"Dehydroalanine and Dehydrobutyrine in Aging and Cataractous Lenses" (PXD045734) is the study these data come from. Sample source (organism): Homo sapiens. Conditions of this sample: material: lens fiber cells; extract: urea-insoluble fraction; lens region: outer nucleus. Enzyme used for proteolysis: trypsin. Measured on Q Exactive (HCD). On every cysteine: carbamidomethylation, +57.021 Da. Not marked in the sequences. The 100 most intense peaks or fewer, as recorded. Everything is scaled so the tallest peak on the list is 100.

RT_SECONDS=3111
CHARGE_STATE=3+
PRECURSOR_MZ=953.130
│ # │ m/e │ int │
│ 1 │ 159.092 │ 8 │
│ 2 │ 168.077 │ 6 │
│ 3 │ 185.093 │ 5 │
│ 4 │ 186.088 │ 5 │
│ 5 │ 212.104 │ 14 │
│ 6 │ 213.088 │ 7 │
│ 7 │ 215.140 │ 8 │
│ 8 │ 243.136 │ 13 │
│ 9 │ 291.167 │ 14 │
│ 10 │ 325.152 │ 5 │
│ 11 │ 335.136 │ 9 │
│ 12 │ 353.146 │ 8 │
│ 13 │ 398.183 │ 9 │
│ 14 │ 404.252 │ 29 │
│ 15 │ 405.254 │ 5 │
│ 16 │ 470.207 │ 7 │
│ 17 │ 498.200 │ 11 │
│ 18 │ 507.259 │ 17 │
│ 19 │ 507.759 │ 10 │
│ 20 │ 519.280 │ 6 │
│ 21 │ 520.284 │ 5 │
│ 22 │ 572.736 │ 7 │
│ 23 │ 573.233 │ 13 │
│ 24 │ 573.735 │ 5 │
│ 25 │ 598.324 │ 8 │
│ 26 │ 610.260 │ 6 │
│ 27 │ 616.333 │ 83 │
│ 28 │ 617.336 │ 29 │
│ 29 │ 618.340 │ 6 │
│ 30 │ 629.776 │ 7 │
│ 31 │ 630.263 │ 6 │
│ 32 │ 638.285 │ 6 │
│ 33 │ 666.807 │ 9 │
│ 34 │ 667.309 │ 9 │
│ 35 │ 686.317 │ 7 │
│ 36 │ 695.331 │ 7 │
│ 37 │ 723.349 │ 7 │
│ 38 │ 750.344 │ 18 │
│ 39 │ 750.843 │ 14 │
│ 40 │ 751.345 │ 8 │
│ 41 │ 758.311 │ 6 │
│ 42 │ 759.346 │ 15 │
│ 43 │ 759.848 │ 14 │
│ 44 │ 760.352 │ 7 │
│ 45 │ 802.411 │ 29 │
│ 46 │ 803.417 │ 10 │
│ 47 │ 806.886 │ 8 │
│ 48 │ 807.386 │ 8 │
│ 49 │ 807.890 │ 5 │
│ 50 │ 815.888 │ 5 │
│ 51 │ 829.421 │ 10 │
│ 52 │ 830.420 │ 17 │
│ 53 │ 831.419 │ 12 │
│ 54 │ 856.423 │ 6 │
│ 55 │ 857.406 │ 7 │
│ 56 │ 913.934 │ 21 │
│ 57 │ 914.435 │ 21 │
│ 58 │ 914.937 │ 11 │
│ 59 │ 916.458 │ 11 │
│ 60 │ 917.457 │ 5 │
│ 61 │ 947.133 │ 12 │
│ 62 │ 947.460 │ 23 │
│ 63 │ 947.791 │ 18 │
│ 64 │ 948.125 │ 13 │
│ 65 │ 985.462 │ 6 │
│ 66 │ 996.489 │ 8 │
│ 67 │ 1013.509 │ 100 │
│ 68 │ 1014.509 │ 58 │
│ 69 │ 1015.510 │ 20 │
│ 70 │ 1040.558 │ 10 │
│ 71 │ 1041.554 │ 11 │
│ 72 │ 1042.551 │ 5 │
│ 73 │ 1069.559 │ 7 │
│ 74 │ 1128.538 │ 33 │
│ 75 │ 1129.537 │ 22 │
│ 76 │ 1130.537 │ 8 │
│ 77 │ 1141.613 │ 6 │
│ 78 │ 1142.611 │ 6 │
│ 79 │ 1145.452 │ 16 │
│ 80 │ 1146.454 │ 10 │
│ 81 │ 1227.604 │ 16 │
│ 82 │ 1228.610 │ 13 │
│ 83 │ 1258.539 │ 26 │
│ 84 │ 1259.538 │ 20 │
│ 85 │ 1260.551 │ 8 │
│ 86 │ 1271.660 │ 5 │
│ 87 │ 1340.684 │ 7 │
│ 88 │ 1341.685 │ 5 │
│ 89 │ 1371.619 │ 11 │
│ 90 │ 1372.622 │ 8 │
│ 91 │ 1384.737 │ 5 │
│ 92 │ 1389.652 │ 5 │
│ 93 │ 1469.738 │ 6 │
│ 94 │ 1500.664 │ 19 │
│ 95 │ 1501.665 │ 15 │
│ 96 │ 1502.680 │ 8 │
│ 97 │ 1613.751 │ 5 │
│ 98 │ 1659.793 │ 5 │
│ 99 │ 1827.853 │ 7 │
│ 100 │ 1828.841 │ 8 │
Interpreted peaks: 291.167: y3, 404.252: y4, 519.280: y5, 616.333: y6, 802.411: y7, 916.458: y8, 1013.509: y9, 507.259: y9^2, 1128.538: y10, 1227.604: y11, 1340.684: y12, 1469.738: y13, 186.088: b2, 638.285: b11^2, 759.346: b13^2, 815.888: b14^2, 598.324: y6-18, 996.489: y9-17, 168.077: b2-18, 353.146: b4-17, 758.311: b7-18, 1145.452: b10-17, 572.736: b10-18^2, 573.233: b10-17^2, 1258.539: b11-17, 629.776: b11-17^2, 1371.619: b12-17, 686.317: b12-17^2, 1500.664: b13-17, 750.344: b13-18^2, 1613.751: b14-17, 806.886: b14-18^2, 856.423: b15-18^2, 1827.853: b16-17, 913.934: b16-18^2, 947.133: precursor-18^3, 947.460: precursor-17^3, 185.093: internal PS, 212.104: internal PN, 213.088: internal DP, 215.140: internal IE-28, 243.136: internal IE, 398.183: internal PNW, 723.349: internal PNWPDL, 159.092: imm. W, 405.254: y4+i, 507.759: y9^2+i, 573.735: b10-17^2+i, 617.336: y6+i, 618.340: y6+2i, 750.843: b13-18^2+i, 751.345: b13-18^2+2i, 759.848: b13^2+i, 760.352: b13^2+2i, 803.417: y7+i, 807.386: b14-18^2+i, 807.890: b14-18^2+2i, 914.435: b16-18^2+i, 914.937: b16-18^2+2i, 917.457: y8+i, 947.791: precursor-17^3+i, 948.125: precursor-17^3+2i, 1014.509: y9+i, 1015.510: y9+2i, 1129.537: y10+i, 1130.537: y10+2i, 1146.454: b10-17+i, 1228.610: y11+i, 1259.538: b11-17+i, 1260.551: b11-17+2i, 1341.685: y12+i, 1372.622: b12-17+i, 1501.665: b13-17+i, 1502.680: b13-17+2i
Candidate: QGPSYQ(+0.98)NDRDLIELVDPNWPDLGSK, tentative, 50%; or QGPSYQN(+0.98)DRDLIELVDPNWPDLGSK, tentative, 40%
Taxon: Homo sapiens